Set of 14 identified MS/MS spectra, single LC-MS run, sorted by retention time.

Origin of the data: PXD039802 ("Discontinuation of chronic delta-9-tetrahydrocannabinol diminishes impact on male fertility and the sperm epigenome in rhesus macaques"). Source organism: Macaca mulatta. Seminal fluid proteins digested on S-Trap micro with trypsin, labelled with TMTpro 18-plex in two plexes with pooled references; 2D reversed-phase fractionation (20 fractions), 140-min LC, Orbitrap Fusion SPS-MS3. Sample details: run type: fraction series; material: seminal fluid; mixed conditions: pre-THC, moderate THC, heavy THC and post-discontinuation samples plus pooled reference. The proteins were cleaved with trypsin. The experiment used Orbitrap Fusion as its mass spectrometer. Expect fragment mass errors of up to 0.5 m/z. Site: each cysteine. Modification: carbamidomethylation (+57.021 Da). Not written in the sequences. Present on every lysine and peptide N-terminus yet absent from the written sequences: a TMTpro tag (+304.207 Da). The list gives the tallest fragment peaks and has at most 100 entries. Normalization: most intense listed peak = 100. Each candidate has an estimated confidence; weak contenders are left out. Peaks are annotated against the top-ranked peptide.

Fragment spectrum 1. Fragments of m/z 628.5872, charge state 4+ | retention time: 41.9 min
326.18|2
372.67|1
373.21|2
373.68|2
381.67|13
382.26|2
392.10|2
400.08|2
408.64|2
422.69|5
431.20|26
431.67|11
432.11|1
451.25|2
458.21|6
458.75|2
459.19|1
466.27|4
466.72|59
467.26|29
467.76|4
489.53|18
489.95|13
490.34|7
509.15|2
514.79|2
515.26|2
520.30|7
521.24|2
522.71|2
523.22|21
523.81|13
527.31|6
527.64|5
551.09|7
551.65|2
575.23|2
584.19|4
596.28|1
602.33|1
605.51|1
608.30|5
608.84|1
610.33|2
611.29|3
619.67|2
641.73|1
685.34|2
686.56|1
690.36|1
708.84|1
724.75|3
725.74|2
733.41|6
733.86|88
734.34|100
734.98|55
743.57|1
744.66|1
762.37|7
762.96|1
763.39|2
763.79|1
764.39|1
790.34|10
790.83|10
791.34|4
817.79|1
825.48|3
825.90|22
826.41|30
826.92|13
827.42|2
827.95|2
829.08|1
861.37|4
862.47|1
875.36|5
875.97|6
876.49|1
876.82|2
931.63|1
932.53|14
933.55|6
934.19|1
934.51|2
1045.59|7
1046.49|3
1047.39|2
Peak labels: y9++ = 685.34; y10++ = 734.34; y10+++ = 489.53; y11++ = 790.83; y12++ = 826.41; y13++ = 875.36; b4 = 762.37; b5 = 861.37; b5++ = 431.20; b6 = 932.53; b6++ = 466.72; b7 = 1045.59; b5 13C = 862.47; b6 13C = 933.55; b7 13C = 1046.49
Possible sequences:
* SQNQVAIPSQDQEHGHK (99%)
Residues the ladder does not order: S1-Q4, S9-K17

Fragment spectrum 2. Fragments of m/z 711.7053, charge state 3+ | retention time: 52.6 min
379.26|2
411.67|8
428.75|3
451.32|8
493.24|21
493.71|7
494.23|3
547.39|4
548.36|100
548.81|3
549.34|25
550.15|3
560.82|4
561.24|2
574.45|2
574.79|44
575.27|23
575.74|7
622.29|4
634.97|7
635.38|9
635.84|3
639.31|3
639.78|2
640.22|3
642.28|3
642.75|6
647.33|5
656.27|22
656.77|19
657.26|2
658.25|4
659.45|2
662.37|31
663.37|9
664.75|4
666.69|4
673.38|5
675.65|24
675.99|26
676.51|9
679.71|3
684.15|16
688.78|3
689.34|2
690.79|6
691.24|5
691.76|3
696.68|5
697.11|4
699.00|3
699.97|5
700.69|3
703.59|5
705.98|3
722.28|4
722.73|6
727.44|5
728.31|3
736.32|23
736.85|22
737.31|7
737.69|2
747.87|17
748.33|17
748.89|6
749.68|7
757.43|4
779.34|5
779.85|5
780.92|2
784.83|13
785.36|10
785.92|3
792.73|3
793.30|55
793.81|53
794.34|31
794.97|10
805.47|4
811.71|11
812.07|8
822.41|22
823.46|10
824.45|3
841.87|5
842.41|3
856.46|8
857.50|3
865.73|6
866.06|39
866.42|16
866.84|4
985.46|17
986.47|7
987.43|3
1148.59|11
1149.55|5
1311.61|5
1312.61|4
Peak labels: y1 = 451.32; y2 = 548.36; y3 = 662.37; y4 = 822.41; y4++ = 411.67; y7++ = 639.31; y8++ = 688.78; b3 = 658.25; b4 = 757.43; b5 = 856.46; b8 = 1311.61; b8++ = 656.27; b9++ = 736.32; b10++ = 793.30; b11++ = 841.87; b6++ or y5++ = 493.24; y6++ or b7++ = 574.79; b10-NH3++ or b10-H2O++ = 784.83; y5 or b6 = 985.46; y6 or b7 = 1148.59; y3 13C = 663.37; y4 13C = 823.46; b5 13C = 857.50; b8 13C = 1312.61
Possible sequences:
* HSEVVEYYCNPK (99%)
Residues the ladder does not order: H1-E3, E6-Y8

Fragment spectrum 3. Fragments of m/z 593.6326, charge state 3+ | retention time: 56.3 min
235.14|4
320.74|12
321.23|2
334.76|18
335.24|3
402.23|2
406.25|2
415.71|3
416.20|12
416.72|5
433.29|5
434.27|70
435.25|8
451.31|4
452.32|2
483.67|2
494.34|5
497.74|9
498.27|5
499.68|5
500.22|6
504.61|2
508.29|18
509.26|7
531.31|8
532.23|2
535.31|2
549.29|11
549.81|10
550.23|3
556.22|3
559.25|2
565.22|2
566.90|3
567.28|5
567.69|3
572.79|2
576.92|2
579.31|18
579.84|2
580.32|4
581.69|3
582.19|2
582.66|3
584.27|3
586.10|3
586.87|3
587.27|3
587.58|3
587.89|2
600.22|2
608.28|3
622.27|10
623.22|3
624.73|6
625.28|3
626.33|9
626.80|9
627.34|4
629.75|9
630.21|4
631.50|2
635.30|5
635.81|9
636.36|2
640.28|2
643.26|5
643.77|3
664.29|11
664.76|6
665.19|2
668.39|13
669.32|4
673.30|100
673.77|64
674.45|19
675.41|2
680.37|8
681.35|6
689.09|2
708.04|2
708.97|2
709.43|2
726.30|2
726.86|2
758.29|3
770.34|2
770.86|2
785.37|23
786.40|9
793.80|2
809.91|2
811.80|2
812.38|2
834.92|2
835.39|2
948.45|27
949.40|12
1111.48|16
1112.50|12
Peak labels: y4 = 494.34; y5 = 622.27; y6 = 785.37; y7 = 948.45; y8 = 1111.48; y8++ = 556.22; y9++ = 624.73; y10++ = 673.30; b1 = 434.27; b2 = 531.31; b3 = 668.39; b3++ = 334.76; b4++ = 416.20; b5++ = 497.74; b6++ = 579.31; b7++ = 643.26; y10-H2O++ = 664.29; a1 = 406.25; b1 13C = 435.25; b2 13C = 532.23; y5 13C = 623.22; b3 13C = 669.32; y6 13C = 786.40; y7 13C = 949.40; y8 13C = 1112.50
Possible sequences:
* EPHYYYQFTAR (99%)
Residues the ladder does not order: F8-R11

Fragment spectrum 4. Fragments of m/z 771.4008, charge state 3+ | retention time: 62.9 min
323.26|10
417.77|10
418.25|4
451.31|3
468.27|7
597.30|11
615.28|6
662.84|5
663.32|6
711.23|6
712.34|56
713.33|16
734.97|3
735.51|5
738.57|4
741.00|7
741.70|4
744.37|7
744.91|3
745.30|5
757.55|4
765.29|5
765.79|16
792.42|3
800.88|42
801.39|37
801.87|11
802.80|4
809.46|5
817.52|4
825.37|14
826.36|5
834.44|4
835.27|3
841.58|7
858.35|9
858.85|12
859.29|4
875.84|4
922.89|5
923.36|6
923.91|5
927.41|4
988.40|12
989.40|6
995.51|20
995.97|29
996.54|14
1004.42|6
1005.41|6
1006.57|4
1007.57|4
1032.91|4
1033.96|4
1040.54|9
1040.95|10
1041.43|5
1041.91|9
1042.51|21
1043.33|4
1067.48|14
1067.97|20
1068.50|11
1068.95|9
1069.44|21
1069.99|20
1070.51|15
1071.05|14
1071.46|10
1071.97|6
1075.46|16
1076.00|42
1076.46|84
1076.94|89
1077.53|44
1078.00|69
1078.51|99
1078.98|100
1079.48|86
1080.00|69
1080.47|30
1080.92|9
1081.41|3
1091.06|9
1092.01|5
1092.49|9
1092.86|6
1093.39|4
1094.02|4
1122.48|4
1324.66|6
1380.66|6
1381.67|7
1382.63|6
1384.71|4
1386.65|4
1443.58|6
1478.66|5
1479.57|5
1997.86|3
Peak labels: y4 = 834.44; y4++ = 417.77; y8 = 1324.66; y8++ = 662.84; y9++ = 744.37; y10++ = 800.88; y11++ = 858.85; y12++ = 922.89; b1 = 468.27; b2 = 597.30; b3 = 712.34; b4 = 825.37; b5 = 988.40; b6 = 1075.46; b9 = 1478.66; b12++ = 1069.44; y4-NH3 = 817.52; precursor-H2O+++ = 765.79; b3 13C = 713.33; b4 13C = 826.36; b5 13C = 989.40; b9 13C = 1479.57
Possible sequences:
* YEDLYSNCENLKR (90%)
Residues the ladder does not order: N7-E9, N10-K12

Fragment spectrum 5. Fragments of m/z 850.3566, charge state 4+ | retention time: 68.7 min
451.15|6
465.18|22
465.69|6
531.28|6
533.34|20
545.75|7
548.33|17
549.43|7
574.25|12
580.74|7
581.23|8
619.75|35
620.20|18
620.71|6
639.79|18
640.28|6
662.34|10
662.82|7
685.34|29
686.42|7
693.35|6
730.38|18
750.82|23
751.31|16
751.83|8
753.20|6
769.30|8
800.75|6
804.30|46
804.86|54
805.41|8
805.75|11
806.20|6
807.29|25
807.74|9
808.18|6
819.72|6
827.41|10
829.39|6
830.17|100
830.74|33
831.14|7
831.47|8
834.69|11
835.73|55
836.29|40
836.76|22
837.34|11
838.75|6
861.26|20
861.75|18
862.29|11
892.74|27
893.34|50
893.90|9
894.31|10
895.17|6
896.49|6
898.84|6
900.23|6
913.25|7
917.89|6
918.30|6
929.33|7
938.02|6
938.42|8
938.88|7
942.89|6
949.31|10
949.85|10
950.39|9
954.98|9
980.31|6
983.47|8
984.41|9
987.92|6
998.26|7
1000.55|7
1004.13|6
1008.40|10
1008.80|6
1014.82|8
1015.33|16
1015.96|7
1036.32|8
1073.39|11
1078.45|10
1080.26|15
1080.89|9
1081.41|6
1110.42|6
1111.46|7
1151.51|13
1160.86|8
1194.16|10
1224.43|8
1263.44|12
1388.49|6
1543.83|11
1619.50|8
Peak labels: y13++ = 836.29; y15++ = 949.85; y16++ = 1015.33; y17++ = 1080.89; y18++ = 1160.86; b1 = 465.18; b4 = 730.38; b7 = 1078.45; b8++ = 619.75; y4-H2O = 574.25; y13-H2O++ = 827.41; b5 or y14++ = 893.34
Possible sequences:
* CPPAYGQCMMLNPPNYCEM(+15.99)DGQCER (90%)
Residues the ladder does not order: P2-A4, Y5-Q7, L11-N12, P13-R25

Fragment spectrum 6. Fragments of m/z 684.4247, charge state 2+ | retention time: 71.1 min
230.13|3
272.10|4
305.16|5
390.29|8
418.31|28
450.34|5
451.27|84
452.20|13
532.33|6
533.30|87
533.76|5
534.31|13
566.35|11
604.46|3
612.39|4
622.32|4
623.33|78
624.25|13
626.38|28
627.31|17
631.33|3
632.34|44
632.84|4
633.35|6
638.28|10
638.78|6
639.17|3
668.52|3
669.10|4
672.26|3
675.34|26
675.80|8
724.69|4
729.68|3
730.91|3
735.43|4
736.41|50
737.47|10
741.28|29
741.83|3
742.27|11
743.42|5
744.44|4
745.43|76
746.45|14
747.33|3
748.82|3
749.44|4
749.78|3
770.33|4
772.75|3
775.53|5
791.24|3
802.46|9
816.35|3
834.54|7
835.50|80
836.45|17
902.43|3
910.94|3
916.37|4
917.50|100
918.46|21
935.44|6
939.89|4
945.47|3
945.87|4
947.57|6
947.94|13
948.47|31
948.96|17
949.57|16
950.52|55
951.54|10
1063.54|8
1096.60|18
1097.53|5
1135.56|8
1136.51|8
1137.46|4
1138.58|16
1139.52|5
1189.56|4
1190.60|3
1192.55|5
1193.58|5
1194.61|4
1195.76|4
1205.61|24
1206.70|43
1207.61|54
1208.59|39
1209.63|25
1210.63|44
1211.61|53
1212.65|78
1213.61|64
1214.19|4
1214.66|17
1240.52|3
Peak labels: y1 = 451.27; y2 = 566.35; y3 = 623.33; y4 = 736.41; y5 = 835.50; y6 = 950.52; b1 = 418.31; b2 = 533.30; b3 = 632.34; b4 = 745.43; b5 = 802.46; b6 = 917.50; a1 = 390.29; a3 = 604.46; precursor-H2O++ = 675.34; y1 13C = 452.20; y3 13C = 624.25; y4 13C = 737.47; b4 13C = 746.45; y5 13C = 836.45; b6 13C = 918.46; y6 13C = 951.54
Possible sequences:
* LDVIGDK (99%)
Residues the ladder does not order: none

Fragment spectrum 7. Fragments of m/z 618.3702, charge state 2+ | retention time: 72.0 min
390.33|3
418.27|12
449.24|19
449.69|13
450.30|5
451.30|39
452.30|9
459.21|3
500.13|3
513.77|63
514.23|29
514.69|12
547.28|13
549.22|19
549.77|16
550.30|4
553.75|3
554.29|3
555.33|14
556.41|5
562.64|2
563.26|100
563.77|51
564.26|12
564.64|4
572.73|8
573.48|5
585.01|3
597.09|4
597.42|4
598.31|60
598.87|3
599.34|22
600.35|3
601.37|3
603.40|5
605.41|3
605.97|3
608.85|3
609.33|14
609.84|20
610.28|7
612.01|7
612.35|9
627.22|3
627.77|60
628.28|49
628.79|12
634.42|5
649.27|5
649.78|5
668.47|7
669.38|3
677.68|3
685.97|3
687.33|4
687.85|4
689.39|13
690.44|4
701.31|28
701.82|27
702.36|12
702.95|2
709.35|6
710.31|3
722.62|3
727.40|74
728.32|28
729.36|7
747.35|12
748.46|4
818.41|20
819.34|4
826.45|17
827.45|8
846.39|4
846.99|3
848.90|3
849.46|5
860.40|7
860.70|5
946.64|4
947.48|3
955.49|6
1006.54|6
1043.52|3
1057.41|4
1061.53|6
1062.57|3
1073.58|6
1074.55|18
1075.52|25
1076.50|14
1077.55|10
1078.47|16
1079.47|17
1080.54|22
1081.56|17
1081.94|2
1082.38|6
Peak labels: y6 = 689.39; y7 = 818.41; b1 = 418.27; b2 = 547.28; b3 = 634.42; b4 = 747.35; b5 = 860.40; b7 = 1061.53; b7-H2O = 1043.52; a1 = 390.33; precursor-H2O++ = 609.33; y6 13C = 690.44; b4 13C = 748.46; y7 13C = 819.34; b7 13C = 1062.57
Possible sequences:
* IESILSNR (90%)
Residues the ladder does not order: S6-N7

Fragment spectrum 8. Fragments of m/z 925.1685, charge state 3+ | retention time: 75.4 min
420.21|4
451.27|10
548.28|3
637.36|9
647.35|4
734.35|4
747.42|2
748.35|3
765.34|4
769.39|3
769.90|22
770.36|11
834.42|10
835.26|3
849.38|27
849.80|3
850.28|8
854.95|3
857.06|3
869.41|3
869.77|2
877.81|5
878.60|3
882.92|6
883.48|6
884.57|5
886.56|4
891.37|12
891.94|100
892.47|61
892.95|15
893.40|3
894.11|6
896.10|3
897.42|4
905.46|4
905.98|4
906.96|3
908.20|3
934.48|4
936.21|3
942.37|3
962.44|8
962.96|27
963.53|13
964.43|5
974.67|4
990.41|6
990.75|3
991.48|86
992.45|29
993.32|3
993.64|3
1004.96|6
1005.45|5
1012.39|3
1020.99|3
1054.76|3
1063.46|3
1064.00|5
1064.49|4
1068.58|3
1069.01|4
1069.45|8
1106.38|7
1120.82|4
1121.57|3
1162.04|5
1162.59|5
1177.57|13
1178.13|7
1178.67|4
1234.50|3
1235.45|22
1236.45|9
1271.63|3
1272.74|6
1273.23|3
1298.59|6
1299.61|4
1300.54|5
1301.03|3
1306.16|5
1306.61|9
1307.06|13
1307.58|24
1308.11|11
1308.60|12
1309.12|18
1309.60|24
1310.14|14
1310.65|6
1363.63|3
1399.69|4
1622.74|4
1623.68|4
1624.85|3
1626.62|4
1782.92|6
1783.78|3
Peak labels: y1 = 451.27; y2 = 637.36; y3 = 765.34; y5 = 991.48; y7++ = 769.90; y11++ = 962.96; y13++ = 1064.00; y15++ = 1177.57; b1 = 420.21; b3 = 647.35; b4 = 734.35; b5 = 849.38; b6 = 962.44; b9 = 1235.45; b10++ = 834.42; b11 = 1782.92; b11++ = 891.94; b13++ = 1004.96; b14++ = 1069.45; b15++ = 1162.04; y3-H2O = 747.42; a6 = 934.48; y5 13C = 992.45; b9 13C = 1236.45; b11 13C = 1783.78
Possible sequences:
* DLNSDIGTDKDPEQWK (99%)
Residues the ladder does not order: L2-N3, G7-D9, P12-E13

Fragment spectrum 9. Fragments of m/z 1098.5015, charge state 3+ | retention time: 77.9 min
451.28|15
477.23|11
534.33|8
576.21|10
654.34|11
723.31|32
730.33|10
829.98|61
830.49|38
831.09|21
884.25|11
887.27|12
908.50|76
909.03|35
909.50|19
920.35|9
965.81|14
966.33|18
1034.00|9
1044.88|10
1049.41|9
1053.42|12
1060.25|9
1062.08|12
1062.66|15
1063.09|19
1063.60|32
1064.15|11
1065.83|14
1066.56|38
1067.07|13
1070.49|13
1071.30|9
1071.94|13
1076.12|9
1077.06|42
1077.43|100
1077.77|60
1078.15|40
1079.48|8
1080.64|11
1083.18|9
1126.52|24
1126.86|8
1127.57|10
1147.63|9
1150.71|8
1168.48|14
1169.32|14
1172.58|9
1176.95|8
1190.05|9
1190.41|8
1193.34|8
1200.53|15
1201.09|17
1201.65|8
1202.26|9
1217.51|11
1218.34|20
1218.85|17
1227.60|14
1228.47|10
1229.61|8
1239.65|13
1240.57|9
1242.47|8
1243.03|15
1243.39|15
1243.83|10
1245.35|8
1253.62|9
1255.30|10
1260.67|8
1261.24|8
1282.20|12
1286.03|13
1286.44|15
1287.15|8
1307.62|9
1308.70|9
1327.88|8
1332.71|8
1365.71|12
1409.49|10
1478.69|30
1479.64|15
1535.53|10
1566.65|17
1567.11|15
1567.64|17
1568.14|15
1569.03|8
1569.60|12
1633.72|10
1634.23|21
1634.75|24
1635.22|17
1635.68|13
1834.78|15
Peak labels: y1 = 451.28; y4 = 887.27; y7 = 1168.48; y8 = 1239.65; y15++ = 1062.08; y19++ = 1286.44; y21++ = 1409.49; b2 = 477.23; b3 = 576.21; b4 = 723.31; b7 = 1070.49; b13 = 1834.78; b16++ = 1063.60; y7-H2O = 1150.71; b13-H2O++ = 909.03; b17-H2O++ = 1083.18; b7 13C = 1071.30; y8 13C = 1240.57
Possible sequences:
* GDVFPSYTCTCLEGYAGSHCEM(+15.99)K (90%)
Residues the ladder does not order: G1-D2, P5-Y7, C9-E13, G14-Y15, G17-H19, C20-M22

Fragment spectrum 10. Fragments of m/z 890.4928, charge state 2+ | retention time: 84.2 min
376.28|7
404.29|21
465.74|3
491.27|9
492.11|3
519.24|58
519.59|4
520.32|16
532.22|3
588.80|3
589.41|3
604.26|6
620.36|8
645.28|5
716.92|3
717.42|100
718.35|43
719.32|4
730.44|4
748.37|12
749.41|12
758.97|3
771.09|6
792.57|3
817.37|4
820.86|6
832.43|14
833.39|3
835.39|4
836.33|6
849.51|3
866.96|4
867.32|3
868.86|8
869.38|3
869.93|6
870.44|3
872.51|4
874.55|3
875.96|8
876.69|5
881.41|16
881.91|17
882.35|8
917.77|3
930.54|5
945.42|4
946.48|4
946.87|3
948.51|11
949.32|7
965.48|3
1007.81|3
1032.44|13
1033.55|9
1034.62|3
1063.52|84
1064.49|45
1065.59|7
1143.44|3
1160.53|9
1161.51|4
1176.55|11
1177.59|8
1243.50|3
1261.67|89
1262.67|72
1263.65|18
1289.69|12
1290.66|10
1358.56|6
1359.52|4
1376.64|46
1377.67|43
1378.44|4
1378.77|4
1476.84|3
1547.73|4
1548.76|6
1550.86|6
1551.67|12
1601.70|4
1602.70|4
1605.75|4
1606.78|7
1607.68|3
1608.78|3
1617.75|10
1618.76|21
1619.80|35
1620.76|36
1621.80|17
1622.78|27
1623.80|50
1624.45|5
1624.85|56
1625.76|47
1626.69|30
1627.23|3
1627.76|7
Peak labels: y6 = 604.26; y7 = 717.42; y8 = 832.43; y9 = 945.42; y10 = 1032.44; y11 = 1160.53; y12 = 1261.67; y13 = 1376.64; b2 = 519.24; b3 = 620.36; b4 = 748.37; b5 = 835.39; b6 = 948.51; b7 = 1063.52; b8 = 1176.55; b9 = 1289.69; b13 = 1605.75; b4-H2O = 730.44; b5-H2O = 817.37; b6-H2O = 930.54; a1 = 376.28; b1 or y4 = 404.29; y5 or a2 = 491.27; precursor-H2O++ = 881.41; y7 13C = 718.35; y8 13C = 833.39; b6 13C = 949.32; y10 13C = 1033.55; b7 13C = 1064.49; y11 13C = 1161.51; b8 13C = 1177.59; y12 13C = 1262.67; b9 13C = 1290.66; y13 13C = 1377.67
Possible sequences:
* VDTQSLDLLSSAAR (99%)
Residues the ladder does not order: S10-A13

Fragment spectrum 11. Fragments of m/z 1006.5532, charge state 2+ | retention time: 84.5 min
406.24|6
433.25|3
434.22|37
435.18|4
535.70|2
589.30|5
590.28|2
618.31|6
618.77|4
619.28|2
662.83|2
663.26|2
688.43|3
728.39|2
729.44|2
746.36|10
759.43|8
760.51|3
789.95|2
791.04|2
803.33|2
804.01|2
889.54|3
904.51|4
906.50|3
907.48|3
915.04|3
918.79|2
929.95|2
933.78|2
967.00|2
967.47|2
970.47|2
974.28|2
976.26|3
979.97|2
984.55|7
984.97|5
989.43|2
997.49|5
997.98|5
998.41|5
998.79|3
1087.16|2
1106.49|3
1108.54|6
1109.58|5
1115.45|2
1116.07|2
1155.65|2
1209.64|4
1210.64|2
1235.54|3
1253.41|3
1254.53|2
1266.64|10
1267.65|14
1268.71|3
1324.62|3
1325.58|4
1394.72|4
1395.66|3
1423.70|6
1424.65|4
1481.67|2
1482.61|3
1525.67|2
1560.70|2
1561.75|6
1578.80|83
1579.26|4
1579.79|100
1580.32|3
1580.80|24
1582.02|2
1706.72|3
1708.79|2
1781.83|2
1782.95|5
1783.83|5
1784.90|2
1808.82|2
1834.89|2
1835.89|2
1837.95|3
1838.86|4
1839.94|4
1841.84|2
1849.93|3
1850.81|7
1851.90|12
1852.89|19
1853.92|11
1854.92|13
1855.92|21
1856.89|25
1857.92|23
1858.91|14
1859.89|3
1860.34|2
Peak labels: y5 = 589.30; y6 = 688.43; y7 = 759.43; y8 = 906.50; y10 = 1108.54; y11 = 1209.64; y12 = 1266.64; y13 = 1394.72; y15 = 1578.80; y15++ = 789.95; b1 = 434.22; b3 = 618.31; b4 = 746.36; b5 = 803.33; b6 = 904.51; b8 = 1106.49; b10 = 1324.62; b11 = 1423.70; b15 = 1837.95; y8-NH3 = 889.54; y15-H2O = 1560.70; y15-NH3 = 1561.75; b4-H2O = 728.39; b9-H2O = 1235.54; a1 = 406.24; precursor-H2O++ = 997.49; b1 13C = 435.18; y7 13C = 760.51; y10 13C = 1109.58; y11 13C = 1210.64; b11 13C = 1424.65; b15 13C = 1838.86
Possible sequences:
* EPSQGTTTFAVTSILR (99%)
Residues the ladder does not order: P2-S3, T12-L15

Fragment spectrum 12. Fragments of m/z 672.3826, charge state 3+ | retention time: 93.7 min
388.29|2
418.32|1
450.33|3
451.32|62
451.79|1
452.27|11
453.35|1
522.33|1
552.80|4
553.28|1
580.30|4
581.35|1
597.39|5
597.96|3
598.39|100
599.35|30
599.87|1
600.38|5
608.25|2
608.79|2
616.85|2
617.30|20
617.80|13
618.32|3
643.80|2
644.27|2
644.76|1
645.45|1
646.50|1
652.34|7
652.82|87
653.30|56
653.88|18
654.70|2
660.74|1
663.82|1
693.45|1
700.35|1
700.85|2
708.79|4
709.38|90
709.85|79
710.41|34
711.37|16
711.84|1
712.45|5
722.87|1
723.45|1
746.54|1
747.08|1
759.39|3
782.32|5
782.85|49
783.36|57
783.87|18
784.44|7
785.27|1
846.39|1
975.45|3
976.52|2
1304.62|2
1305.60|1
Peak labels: y1 = 451.32; y2 = 598.39; y4 = 782.32; b4 = 759.39; b6 = 975.45; b7++ = 552.80; b8++ = 617.80; b9 = 1304.62; b9++ = 652.82; b10++ = 709.38; b11++ = 783.36; y2-H2O = 580.30; b9-H2O++ = 643.80; y2-H2O 13C = 581.35; y2 13C = 599.35; b6 13C = 976.52; b9 13C = 1305.60
Possible sequences:
* INLNSEEEALFK (99%)
Residues the ladder does not order: I1-N4, S5-E6

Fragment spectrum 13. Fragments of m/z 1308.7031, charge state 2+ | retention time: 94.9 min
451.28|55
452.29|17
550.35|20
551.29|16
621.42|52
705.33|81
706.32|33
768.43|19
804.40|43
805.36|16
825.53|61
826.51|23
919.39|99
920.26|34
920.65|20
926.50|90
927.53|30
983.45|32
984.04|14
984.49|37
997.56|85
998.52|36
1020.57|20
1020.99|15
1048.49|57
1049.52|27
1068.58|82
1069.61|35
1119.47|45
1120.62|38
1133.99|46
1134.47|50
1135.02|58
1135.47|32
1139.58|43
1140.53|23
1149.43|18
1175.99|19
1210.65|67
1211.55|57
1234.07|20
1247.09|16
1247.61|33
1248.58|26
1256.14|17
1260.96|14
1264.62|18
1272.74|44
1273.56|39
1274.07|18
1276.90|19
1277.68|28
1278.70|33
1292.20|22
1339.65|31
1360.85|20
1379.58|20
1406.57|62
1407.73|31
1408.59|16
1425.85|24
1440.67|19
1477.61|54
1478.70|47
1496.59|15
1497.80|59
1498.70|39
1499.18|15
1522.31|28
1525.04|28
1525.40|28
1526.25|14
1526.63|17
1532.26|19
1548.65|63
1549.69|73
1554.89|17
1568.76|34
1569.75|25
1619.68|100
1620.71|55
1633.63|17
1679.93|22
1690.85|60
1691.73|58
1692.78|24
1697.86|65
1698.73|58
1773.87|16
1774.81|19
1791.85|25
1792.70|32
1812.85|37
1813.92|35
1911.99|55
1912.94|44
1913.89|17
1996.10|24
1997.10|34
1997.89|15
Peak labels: y1 = 451.28; y2 = 550.35; y3 = 621.42; y4 = 768.43; y5 = 825.53; y6 = 926.50; y7 = 997.56; y8 = 1068.58; y9 = 1139.58; y10 = 1210.65; y11 = 1339.65; y12 = 1440.67; y13 = 1497.80; y14 = 1568.76; y15 = 1697.86; y16 = 1812.85; y17 = 1911.99; b4 = 705.33; b5 = 804.40; b6 = 919.39; b7 = 1048.49; b8 = 1119.47; b10 = 1277.68; b11 = 1406.57; b12 = 1477.61; b13 = 1548.65; b14 = 1619.68; b15 = 1690.85; b16 = 1791.85; y15-H2O = 1679.93; b16-H2O = 1773.87; a7 = 1020.57; y1 13C = 452.29; b4 13C = 706.32; b5 13C = 805.36; y5 13C = 826.51; b6 13C = 920.26; y6 13C = 927.53; y7 13C = 998.52; b7 13C = 1049.52; y8 13C = 1069.61; b8 13C = 1120.62; y9 13C = 1140.53; y10 13C = 1211.55; b11 13C = 1407.73; b12 13C = 1478.70; y13 13C = 1498.70; b13 13C = 1549.69; y14 13C = 1569.75; b14 13C = 1620.71; b15 13C = 1691.73; y15 13C = 1698.73; b16 13C = 1792.70; y16 13C = 1813.92; y17 13C = 1912.94
Possible sequences:
* ATLDVDEAGTEAAAATGFAVK (99%)
Residues the ladder does not order: A1-D4

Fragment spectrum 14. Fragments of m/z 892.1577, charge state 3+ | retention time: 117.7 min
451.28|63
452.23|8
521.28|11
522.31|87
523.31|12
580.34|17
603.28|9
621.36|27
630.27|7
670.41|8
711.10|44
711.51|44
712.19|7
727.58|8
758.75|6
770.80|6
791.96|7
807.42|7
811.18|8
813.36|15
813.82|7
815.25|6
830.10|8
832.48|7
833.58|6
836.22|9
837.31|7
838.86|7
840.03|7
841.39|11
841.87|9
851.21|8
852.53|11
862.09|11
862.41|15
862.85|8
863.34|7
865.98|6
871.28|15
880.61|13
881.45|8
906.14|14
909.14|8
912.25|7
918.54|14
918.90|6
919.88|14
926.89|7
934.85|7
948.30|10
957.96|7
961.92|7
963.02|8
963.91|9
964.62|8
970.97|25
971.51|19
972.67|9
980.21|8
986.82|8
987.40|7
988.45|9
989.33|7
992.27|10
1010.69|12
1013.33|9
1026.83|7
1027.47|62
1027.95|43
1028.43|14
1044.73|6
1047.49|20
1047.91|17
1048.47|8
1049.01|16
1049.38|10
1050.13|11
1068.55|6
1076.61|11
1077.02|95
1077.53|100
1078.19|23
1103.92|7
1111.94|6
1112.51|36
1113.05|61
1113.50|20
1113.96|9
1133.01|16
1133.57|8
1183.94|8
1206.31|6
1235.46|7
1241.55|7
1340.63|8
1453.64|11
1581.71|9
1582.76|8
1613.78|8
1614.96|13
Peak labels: y1 = 451.28; y2 = 522.31; y3 = 621.36; b7 = 964.62; b9 = 1241.55; b10 = 1340.63; b11 = 1453.64; b11++ = 727.58; b12 = 1581.71; b13++ = 841.87; b16++ = 1027.47; b17++ = 1077.53; b18++ = 1113.05; y3-H2O = 603.28; y7-NH3 = 1076.61; b4-H2O = 630.27; b15++ or y14++ = 970.97; y1 13C = 452.23; y2 13C = 523.31; b12 13C = 1582.76
Possible sequences:
* TQGGSQTNYVLQTEELVAK (99%)
Residues the ladder does not order: T1-T7, N8-Y9, E14-L16